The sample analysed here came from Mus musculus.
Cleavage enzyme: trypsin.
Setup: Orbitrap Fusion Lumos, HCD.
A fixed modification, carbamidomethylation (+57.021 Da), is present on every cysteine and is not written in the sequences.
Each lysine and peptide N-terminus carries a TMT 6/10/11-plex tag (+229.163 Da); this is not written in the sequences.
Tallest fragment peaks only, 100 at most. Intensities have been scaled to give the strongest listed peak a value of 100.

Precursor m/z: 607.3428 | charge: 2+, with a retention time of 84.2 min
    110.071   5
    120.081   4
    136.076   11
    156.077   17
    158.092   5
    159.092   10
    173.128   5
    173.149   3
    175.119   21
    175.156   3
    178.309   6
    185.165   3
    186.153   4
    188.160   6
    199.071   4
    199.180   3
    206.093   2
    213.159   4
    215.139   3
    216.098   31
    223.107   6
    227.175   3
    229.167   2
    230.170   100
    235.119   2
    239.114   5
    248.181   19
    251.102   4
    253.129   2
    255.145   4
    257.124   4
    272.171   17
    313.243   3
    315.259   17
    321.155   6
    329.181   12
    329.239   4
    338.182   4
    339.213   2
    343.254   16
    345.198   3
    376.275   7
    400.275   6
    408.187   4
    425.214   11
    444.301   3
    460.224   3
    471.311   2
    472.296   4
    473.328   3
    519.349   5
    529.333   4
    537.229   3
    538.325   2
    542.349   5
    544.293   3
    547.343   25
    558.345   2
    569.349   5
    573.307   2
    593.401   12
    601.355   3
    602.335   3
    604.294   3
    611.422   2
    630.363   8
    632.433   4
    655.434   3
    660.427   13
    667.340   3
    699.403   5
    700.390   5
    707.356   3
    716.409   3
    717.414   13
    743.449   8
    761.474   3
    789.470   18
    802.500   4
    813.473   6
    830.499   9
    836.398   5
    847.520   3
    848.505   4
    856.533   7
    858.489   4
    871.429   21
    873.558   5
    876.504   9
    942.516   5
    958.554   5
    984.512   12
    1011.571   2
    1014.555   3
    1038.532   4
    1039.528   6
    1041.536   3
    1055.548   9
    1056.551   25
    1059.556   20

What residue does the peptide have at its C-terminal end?
Arginine [R].

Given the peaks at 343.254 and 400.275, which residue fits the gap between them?
The two peaks differ by 57.021; this matches glycine (G), residue mass 57.021.

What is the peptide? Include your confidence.
IGFIESYR (confident)

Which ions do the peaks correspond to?
| m/z | ion |
|---|---|
| 175.119 | y(1) |
| 338.182 | y(2) |
| 425.214 | y(3) |
| 667.340 | y(5) |
| 871.429 | y(7) |
| 343.254 | b(1) |
| 400.275 | b(2) |
| 547.343 | b(3) |
| 660.427 | b(4) |
| 789.470 | b(5) |
| 876.504 | b(6) |
| 158.092 | y(1)-17 |
| 321.155 | y(2)-17 |
| 408.187 | y(3)-17 |
| 537.229 | y(4)-17 |
| 529.333 | b(3)-18 |
| 858.489 | b(6)-18 |
| 315.259 | a(1) |
| 519.349 | a(3) |
| 632.433 | a(4) |
| 761.474 | a(5) |
| 848.505 | a(6) |
| 120.081 | immonium F |
| 136.076 | immonium Y |
| 230.170 | whole tag |

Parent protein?
Dipeptidyl peptidase 3 (Dpp3, Q99KK7), residues 312 to 319 (other genes whose proteins hold it: 1).

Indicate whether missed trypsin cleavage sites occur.
Missed sites: 0.